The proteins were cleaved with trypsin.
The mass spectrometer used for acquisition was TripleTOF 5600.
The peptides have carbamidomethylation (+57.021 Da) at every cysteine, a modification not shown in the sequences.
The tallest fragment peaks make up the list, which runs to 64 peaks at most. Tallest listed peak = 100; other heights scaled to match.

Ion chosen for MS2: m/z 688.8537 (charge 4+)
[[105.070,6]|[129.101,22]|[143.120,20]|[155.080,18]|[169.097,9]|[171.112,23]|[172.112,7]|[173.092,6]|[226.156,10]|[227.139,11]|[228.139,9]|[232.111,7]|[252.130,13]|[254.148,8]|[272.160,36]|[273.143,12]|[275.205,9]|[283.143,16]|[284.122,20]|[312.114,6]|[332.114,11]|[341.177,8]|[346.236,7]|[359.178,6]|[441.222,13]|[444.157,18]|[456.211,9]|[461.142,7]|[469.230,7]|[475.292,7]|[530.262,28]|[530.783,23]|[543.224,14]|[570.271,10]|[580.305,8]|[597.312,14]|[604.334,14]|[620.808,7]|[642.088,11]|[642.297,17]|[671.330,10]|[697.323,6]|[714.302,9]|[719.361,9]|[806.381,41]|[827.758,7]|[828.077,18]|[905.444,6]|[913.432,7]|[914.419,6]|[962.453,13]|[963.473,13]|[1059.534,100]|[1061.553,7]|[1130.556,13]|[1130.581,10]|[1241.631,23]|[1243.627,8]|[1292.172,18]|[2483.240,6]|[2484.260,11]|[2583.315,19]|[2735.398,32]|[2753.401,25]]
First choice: VATPANWKPGECVVIAPGVSDEEAKK [strong]
Modifications: only the fixed ones | Error: -1.6 ppm | Share of listed intensity explained: 49% | Bond coverage: 10 of 25 | Precursor neutral mass: 2751.386 Da
Identified fragments: 275.205 -> y2, 475.292 -> y4, 604.334 -> y5, 719.361 -> y6, 806.381 -> y7, 905.444 -> y8, 1059.534 -> y10, 530.262 -> y10 2+, 1130.581 -> y11, 827.758 -> y23 3+, 171.112 -> b2, 272.160 -> b3, 129.101 -> y1-H2O, 254.148 -> b3-H2O, 697.323 -> b13-NH3 2+, 1130.556 -> b22-H2O 2+, 143.120 -> a2, 284.122 -> int PGE, 444.157 -> int PGEC, 456.211 -> int PGVSD, 543.224 -> int PGECV, 597.312 -> int PANWK, 642.297 -> int PGECVV